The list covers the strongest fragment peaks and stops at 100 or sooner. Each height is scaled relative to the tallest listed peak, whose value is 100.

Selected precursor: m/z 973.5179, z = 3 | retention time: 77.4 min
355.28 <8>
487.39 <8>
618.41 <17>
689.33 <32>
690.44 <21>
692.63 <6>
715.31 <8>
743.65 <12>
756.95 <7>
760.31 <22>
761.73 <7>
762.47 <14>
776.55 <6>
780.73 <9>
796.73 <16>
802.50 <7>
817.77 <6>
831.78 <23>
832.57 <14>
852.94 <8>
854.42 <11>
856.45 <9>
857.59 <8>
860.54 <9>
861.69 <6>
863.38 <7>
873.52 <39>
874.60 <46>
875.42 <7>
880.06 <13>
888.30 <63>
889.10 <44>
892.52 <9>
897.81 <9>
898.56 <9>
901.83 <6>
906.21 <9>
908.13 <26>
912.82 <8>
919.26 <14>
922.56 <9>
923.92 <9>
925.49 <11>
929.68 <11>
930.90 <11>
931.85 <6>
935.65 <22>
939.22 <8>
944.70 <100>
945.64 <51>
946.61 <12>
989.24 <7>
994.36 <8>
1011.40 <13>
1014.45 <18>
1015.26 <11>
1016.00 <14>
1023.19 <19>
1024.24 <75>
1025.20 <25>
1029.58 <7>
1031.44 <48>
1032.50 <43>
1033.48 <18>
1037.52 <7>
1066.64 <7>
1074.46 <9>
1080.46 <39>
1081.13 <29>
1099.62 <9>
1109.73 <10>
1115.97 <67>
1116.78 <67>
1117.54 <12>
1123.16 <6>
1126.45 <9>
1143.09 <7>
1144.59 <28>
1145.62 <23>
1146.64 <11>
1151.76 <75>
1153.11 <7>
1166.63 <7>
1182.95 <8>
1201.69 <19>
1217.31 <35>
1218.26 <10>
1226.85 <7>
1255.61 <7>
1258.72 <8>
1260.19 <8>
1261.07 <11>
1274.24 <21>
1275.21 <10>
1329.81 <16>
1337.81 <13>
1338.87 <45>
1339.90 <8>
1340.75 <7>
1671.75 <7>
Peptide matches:
  KSGEKPLLGGSLMEYAILSAIAAMNEPK (90%)
Modified residues: none; Bonds covered: 8 of 27; Protein's organism: Homo sapiens; Precursor neutral mass: 2917.532 Da
Annotation:
m/z 944.70: b18(2+) or y9
m/z 1115.97: b22(2+)
m/z 888.30: b17(2+)
m/z 1031.44: y10
m/z 1080.46: b21(2+)
m/z 873.52: y8
m/z 689.33: y6
m/z 1144.59: y11
m/z 1145.62: y11+i
m/z 831.78: b16(2+)
m/z 760.31: y7
m/z 935.65: b18-18(2+)
m/z 1014.45: y10-17 or b20-18(2+)
m/z 618.41: y5
m/z 856.45: y8-17
m/z 892.52: b9-18 or b26(3+)
m/z 487.39: y4
m/z 355.28: y3-18
m/z 1037.52: b11-17

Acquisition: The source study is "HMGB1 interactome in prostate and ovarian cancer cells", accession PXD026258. The sample under study is from Homo sapiens. Conditions of this sample: material: cancer cells. The protein sample was treated with trypsin for digestion. Instrument = LTQ Orbitrap Velos; fragmentation = CID. The fragment scans are low resolution (about ±0.5 m/z).